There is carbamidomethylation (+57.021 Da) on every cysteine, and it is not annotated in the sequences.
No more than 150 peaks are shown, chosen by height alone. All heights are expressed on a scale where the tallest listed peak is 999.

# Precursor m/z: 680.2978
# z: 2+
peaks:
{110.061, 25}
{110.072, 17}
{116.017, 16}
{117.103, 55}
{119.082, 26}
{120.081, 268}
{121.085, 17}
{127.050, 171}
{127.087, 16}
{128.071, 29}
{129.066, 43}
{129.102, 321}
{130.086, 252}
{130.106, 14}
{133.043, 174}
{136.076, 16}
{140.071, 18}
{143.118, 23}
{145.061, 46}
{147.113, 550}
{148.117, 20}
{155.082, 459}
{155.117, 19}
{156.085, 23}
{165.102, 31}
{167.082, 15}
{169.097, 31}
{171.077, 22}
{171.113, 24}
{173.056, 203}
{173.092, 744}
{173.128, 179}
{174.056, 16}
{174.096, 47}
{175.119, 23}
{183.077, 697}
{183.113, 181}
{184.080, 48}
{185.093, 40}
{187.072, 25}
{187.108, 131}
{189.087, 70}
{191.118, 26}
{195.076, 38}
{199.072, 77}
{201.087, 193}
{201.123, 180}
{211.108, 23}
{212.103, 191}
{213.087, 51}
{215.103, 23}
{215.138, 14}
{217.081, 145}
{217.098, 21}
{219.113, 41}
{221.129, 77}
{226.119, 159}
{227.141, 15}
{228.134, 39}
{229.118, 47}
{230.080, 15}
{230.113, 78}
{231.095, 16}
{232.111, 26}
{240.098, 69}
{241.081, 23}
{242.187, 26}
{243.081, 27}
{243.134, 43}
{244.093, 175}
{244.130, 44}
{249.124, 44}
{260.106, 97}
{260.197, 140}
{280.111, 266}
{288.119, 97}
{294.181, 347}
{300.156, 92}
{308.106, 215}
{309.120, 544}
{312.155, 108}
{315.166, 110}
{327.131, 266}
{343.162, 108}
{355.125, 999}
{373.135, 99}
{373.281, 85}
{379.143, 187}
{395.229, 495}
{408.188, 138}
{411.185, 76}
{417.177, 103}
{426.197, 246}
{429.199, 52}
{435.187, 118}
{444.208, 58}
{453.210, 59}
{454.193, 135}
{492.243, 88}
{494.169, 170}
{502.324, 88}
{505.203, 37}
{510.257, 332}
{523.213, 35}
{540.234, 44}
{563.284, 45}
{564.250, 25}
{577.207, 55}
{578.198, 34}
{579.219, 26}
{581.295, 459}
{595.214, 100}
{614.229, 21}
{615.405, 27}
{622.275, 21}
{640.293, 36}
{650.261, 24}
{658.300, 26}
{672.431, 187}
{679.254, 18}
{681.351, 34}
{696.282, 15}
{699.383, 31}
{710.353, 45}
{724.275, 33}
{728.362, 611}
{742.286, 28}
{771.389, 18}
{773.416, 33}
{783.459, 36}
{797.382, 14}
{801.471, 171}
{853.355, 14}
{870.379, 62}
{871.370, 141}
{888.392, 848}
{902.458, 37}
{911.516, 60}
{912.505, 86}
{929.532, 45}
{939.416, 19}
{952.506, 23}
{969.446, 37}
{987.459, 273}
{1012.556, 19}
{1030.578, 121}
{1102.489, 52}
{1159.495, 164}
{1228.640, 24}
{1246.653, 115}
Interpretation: EAGDVCFADTFK
How sure: 99%
Alternatives: none
Modified residues: only the fixed ones; Elemental formula: C59H86N14O21S; Precursor mass error: -0.2 ppm; Cleavages seen: 10 of 11; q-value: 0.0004; Observed mass: 1358.581 Da; Residues the ladder does not order: E1-A2
Marked peaks:
m/z 120.081: imm F
m/z 121.085: imm F iso1
m/z 129.066: int AG
m/z 129.102: y1-18
m/z 130.086: y1-17
m/z 130.106: y1-18 iso1
m/z 133.043: imm C(cam)
m/z 145.061: int GD-28
m/z 147.113: y1
m/z 148.117: y1 iso1
m/z 173.056: int GD
m/z 173.092: a2
m/z 174.096: a2 iso1
m/z 183.077: b2-18
m/z 184.080: b2-18 iso1
m/z 187.072: int AD
m/z 187.108: int DV-28
m/z 189.087: int DT-28
m/z 191.118: int FA-28
m/z 199.072: int DT-18
m/z 201.087: b2
m/z 215.103: int DV
m/z 217.081: int DT
m/z 219.113: int FA
m/z 221.129: int TF-28
m/z 230.113: a3
m/z 232.111: int VC-28
m/z 240.098: b3-18
m/z 244.093: int AGD
m/z 249.124: int TF
m/z 260.106: int VC
m/z 280.111: int CF-28
m/z 288.119: int ADT
m/z 294.181: y2
m/z 308.106: int CF
m/z 343.162: int AGDV
m/z 355.125: b4-18
m/z 373.135: b4
m/z 379.143: int CFA
m/z 395.229: y3
m/z 435.187: int FADT
m/z 454.193: b5-18
m/z 492.243: y4-18
m/z 494.169: int CFAD
m/z 510.257: y4
m/z 563.284: y5-18
m/z 581.295: y5
m/z 614.229: b6-18
m/z 710.353: y6-18
m/z 728.362: y6
m/z 870.379: y7-18
m/z 871.370: y7-17
m/z 888.392: y7
m/z 969.446: y8-18
m/z 987.459: y8
m/z 1102.489: y9

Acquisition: Organisms in this study: Spodoptera frugiperda and Trichoplusia ni. Recorded for this sample: strain: Sf21; material: cells; extract: tryptic peptides, high pH reversed-phase prefractionated; method: MaxQuant Andromeda peak list, HCD FTMS. Digestion of the proteins employed trypsin. Charge deconvolution was applied to those fragments whose charge was readable.